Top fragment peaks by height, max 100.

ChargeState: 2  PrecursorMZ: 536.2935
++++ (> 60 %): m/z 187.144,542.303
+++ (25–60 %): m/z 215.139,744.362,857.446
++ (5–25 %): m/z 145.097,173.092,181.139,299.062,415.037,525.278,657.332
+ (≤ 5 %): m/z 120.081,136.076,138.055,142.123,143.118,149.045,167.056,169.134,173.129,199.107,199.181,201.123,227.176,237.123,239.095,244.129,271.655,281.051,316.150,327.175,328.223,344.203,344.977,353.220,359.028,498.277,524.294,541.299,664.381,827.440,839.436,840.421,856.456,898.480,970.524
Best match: TLLSDPTYR(+6), secure, 99%
Elemental formula: C41[13C]6H76N12O16
Calculated mass: 1070.5704 Da
Cleavages seen: 7 of 8
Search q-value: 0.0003
From protein: Stress-induced-phosphoprotein 1 (STIP1, P31948)
Species: Homo sapiens
Order not fixed by the main ion series: P6-T7
Explained peaks: 136.08 (Y immonium), 173.13 (internal LS-CO), 181.14 (y1), 187.14 (a2), 199.11 (internal PT), 199.18 (internal LL-CO), 201.12 (internal LS), 215.14 (b2), 227.18 (internal LL), 271.66 (y4^2), 316.15 (internal LSD), 327.18 (y2-NH3), 328.22 (b3), 344.20 (y2), 524.29 (y4-H2O), 525.28 (y4-NH3), 542.30 (y4), 657.33 (y5), 744.36 (y6), 839.44 (y7-H2O), 840.42 (y7-NH3), 857.45 (y7), 970.52 (y8)

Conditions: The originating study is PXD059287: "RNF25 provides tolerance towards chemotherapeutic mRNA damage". Source organism: Homo sapiens. Recorded for this sample: strain: HAP1; material: cells; dose: 5 µM; time: 4 hours; extract: diGly (ubiquitin remnant) peptide enrichment. Enzyme used for proteolysis: trypsin. Note that the data were acquired on Q Exactive Plus with HCD fragmentation.